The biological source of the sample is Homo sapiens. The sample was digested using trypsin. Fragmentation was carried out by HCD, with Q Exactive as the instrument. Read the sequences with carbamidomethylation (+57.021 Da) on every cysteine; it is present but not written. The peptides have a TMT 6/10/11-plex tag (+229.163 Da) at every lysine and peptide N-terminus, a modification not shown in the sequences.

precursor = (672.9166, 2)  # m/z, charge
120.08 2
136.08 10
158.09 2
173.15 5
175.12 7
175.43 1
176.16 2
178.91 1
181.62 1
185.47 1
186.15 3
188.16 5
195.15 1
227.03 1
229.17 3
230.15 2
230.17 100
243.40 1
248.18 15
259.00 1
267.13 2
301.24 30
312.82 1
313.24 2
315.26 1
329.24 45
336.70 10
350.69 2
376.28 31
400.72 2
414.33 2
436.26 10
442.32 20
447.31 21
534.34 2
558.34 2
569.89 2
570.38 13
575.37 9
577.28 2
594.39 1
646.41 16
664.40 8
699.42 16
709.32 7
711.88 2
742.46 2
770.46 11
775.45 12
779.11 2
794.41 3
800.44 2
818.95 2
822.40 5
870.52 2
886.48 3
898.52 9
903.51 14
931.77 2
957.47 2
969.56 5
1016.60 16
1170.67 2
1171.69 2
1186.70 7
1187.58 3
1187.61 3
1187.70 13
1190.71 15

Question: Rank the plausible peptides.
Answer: VIQEAQAK
P(correct): 99%
Runners-up: -

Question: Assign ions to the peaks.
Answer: 376.28 -> y1 | 447.31 -> y2 | 575.37 -> y3 | 646.41 -> y4 | 775.45 -> y5 | 903.51 -> y6 | 1016.60 -> y7 | 329.24 -> b1 | 442.32 -> b2 | 570.38 -> b3 | 699.42 -> b4 | 770.46 -> b5 | 898.52 -> b6 | 969.56 -> b7 | 558.34 -> y3-NH3 | 886.48 -> y6-NH3 | 301.24 -> a1 | 414.33 -> a2 | 742.46 -> a5 | 870.52 -> a6 | 664.40 -> prec-NH3^2 | 230.17 -> whole tag

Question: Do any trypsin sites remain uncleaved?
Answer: None present.